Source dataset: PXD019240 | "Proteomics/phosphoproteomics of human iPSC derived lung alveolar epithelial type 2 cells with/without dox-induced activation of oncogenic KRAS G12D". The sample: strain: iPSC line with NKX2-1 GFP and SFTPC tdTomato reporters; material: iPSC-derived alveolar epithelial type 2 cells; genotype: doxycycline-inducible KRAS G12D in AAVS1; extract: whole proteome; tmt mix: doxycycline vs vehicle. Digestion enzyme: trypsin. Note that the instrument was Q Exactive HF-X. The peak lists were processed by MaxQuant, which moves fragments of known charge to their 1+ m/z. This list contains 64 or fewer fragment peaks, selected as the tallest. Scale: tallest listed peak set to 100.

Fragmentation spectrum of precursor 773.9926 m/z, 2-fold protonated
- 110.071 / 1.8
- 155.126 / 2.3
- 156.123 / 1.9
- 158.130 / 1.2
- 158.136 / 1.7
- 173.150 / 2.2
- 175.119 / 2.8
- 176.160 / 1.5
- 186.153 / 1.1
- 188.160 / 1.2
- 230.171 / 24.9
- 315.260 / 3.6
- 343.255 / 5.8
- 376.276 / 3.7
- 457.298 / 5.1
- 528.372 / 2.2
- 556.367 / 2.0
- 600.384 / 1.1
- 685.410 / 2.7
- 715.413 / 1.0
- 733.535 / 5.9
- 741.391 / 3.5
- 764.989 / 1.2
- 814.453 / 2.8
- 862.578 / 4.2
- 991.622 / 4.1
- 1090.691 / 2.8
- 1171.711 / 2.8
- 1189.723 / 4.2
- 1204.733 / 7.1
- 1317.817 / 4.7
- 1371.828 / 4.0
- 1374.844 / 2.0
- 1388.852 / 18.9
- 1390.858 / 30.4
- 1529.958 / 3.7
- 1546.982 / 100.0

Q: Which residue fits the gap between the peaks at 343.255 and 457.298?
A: The interval measures 114.043 and matches asparagine (N), residue mass 114.043.

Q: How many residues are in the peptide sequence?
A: Length: 7 residues.

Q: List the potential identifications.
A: [+229.1629]-LNVEEK[+229.1629]K[+229.1629]
How sure: confident
Alternatives: none found

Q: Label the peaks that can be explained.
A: 230.171 -> intact tag | 315.260 -> a1+ | 343.255 -> b1+ | 376.276 -> y1+ | 457.298 -> b2+ | 528.372 -> a3+ | 556.367 -> b3+ | 685.410 -> b4+ | 733.535 -> y2+ | 764.989 -> precursor-H2O++ | 814.453 -> b5+ | 862.578 -> y3+ | 991.622 -> y4+ | 1090.691 -> y5+ | 1171.711 -> b6+ | 1204.733 -> y6+ | 1546.982 -> precursor+

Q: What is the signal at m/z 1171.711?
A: The ion b6+ accounts for m/z 1171.711: the first 6 residues (LNVEEK), charge 1+.

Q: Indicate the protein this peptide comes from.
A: Ras GTPase-activating protein-binding protein 1 (G3BP1, Q13283), residues 408 to 414 (not unique: other genes encoding it, 1).

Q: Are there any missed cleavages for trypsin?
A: 1: after K6.

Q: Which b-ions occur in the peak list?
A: b1, b2, b3, b4, b5 and b6.